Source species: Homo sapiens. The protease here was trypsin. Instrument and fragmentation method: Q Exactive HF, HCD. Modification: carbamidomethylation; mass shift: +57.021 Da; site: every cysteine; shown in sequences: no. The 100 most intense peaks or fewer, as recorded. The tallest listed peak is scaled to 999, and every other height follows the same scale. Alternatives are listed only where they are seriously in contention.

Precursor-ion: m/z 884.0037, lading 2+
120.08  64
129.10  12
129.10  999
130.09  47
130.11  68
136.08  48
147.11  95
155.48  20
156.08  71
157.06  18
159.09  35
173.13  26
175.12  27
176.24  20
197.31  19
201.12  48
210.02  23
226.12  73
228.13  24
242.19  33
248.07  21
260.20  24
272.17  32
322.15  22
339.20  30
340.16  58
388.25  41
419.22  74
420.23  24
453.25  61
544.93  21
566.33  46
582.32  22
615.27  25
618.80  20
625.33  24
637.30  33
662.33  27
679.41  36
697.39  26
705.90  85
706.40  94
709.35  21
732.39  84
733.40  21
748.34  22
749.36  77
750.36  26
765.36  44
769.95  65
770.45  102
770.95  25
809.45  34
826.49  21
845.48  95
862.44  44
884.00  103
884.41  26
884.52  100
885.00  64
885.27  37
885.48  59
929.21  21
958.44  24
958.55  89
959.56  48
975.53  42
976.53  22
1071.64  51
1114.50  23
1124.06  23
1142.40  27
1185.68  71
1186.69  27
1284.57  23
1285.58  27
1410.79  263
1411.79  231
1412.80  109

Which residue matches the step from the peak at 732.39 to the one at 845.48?
Delta = 113.09; match: leucine or isoleucine (L/I) (residue mass 113.08).

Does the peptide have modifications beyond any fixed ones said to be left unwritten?
None.

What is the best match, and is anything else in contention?
DLKPQNLLINTEGAIK (prob. 0.99)

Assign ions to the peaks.
129.10: y1-18
130.09: y1-17
130.11: y1-18+i
147.11: y1
201.12: a2
242.19: y2-18
260.20: y2
339.20: b3-18
340.16: internal-PQN
388.25: y4
453.25: internal-PQNL
566.33: b10-18^2
582.32: b5
679.41: internal-PQNLLI
697.39: y13-17^2
705.90: y13^2
706.40: y13^2+i
732.39: y7
733.40: y7+i
769.95: y14^2
770.45: y14^2+i
770.95: y14^2+2i
809.45: b7
826.49: y15^2
845.48: y8
884.00: precursor^2
958.55: y9
959.56: y9+i
1071.64: y10
1185.68: y11
1186.69: y11+i
1410.79: y13
1411.79: y13+i
1412.80: y13+2i

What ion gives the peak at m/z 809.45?
That peak, m/z 809.45, is b7: the first 7 residues (DLKPQNL), charge 1+.

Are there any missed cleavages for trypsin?
It has none.

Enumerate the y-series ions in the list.
y1, y2, y4, y7, y8, y9, y10, y11, y13, y14 and y15.

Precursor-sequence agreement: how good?
The calculated m/z is 884.0042, so the error is -0.5 ppm.